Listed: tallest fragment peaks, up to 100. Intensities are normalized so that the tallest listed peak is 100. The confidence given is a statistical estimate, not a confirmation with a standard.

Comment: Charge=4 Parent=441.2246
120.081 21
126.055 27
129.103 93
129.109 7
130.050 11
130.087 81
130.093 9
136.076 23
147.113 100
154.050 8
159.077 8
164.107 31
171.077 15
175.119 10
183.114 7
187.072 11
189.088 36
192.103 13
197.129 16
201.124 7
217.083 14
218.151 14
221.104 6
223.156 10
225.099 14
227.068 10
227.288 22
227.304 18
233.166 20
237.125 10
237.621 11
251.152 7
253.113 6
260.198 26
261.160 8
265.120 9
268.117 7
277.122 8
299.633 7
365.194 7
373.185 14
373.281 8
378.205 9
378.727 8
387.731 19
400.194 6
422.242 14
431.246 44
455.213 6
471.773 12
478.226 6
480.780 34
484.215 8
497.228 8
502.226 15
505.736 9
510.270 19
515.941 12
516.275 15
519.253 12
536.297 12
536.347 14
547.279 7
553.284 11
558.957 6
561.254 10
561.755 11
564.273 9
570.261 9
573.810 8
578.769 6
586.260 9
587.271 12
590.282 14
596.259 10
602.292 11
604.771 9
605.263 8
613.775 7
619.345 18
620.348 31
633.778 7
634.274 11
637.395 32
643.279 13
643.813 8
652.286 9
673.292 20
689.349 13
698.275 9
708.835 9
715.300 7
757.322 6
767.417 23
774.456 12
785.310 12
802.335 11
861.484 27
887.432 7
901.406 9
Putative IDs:
* SERENGEVSHTYIIK (99%)
Calculated mass: 1760.8693 Da | Share of listed intensity explained: 55% | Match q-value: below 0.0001 | Observed mass: 1760.869 Da | Order not fixed by the main ion series: none
Peaks accounted for:
y1 147.113
y1-H2O 129.103
y1-NH3 130.087
y7++ 431.246
a2 189.088
y8++ 480.780
y5 637.395
y7 861.484
y2 260.198
Y immonium 136.076
b6 673.292
y6++ 387.731
y13+++ M+1 516.275
b4 502.226
b2 217.083
y7-H2O++ 422.242
int(SH) 225.099
b3 373.185
y4 536.347
y9-H2O++ 536.297
b7-NH3 785.310
y6 774.456
y8-H2O++ 471.773
y13+++ 515.941
b7 802.335
int(GE) 187.072
int(TY-CO) 237.125
int(TYI) 378.205
int(TY) 265.120
b11-H2O++ 604.771
b8 901.406
b4-H2O 484.215
y6-H2O++ 378.727
y3 373.281
b11-NH3++ 605.263
y10++ 573.810
int(GE-CO) 159.077
b11++ 613.775
b5-H2O++ 299.633
y14+++ 558.957
int(REN) 400.194

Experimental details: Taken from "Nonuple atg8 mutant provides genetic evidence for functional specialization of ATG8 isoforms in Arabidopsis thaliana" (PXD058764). The specimen is from Arabidopsis thaliana. The sample: strain: Col-0; material: seedlings, 7-day-old; extract: streptavidin pull-down of biotinylated proteins, on-bead trypsin digest. Proteins were proteolysed with trypsin. MS/MS on Orbitrap Exploris 480, fragmentation by HCD.